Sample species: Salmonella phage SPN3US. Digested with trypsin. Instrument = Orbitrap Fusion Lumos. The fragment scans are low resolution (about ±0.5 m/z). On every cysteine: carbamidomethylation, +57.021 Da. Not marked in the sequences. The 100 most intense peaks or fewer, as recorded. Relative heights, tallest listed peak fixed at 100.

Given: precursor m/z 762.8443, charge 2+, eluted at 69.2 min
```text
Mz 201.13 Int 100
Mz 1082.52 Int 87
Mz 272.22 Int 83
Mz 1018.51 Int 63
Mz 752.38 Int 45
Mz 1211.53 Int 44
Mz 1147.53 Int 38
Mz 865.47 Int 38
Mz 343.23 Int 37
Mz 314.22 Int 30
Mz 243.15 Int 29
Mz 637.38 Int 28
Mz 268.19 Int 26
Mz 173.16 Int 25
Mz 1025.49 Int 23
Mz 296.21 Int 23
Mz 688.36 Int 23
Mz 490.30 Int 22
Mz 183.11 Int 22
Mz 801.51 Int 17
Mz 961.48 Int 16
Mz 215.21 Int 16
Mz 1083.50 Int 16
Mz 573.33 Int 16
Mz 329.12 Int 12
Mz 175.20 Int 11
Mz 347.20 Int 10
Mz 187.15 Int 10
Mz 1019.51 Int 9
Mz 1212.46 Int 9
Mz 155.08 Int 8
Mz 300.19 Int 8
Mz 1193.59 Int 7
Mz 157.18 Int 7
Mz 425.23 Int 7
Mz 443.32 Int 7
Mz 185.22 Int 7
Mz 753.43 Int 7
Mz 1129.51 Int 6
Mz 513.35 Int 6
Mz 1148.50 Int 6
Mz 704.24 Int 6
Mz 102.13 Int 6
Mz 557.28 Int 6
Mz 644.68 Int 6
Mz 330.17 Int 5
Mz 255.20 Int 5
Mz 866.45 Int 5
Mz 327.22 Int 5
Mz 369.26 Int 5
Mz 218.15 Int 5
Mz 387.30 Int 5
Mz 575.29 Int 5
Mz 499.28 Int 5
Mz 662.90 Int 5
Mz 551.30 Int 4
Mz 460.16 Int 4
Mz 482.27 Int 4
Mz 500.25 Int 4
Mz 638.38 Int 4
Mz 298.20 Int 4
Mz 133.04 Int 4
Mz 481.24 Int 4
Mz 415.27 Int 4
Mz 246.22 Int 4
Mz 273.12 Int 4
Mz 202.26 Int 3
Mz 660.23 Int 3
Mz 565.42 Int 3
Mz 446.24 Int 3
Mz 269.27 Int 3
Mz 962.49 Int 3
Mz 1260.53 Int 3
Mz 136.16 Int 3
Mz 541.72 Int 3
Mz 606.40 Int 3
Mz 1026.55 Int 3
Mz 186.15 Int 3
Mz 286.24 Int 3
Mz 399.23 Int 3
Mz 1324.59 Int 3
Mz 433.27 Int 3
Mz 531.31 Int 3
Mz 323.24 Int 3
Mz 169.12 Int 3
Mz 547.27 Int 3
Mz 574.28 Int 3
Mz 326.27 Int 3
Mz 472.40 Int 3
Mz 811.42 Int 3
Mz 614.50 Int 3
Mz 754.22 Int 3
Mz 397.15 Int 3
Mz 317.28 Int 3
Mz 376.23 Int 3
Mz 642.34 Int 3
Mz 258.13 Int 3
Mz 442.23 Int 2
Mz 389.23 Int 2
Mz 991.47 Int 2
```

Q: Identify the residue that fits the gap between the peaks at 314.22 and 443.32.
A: With a residue mass of 129.04, glutamate (E) matches the gap of 129.10.

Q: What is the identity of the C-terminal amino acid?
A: R (arginine).

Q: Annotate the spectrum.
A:
- 175.20: y1
- 272.22: y2
- 343.23: y3
- 490.30: y4
- 637.38: y5
- 752.38: y6
- 865.47: y7
- 433.27: y7^2+
- 1025.49: y8
- 1082.52: y9
- 1211.53: y10
- 1324.59: y11
- 201.13: b2
- 314.22: b3
- 443.32: b4
- 660.23: b6
- 157.18: y1-18
- 255.20: y2-17
- 326.27: y3-17
- 1193.59: y10-18
- 183.11: b2-18
- 296.21: b3-18
- 425.23: b4-18
- 482.27: b5-18
- 642.34: b6-18
- 102.13: a1
- 173.16: a2
- 286.24: a3
- 415.27: a4
- 638.38: y5 iso1
- 753.43: y6 iso1
- 866.45: y7 iso1
- 1026.55: y8 iso1
- 1083.50: y9 iso1
- 1212.46: y10 iso1

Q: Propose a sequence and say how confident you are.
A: EAIEGCLDM[Oxidation]FAPR (confidence 0.99)

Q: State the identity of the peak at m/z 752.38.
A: m/z 752.38, ion y6, the last 6 residues (DMFAPR), charge 1+.

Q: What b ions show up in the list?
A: b2, b3, b4 and b6.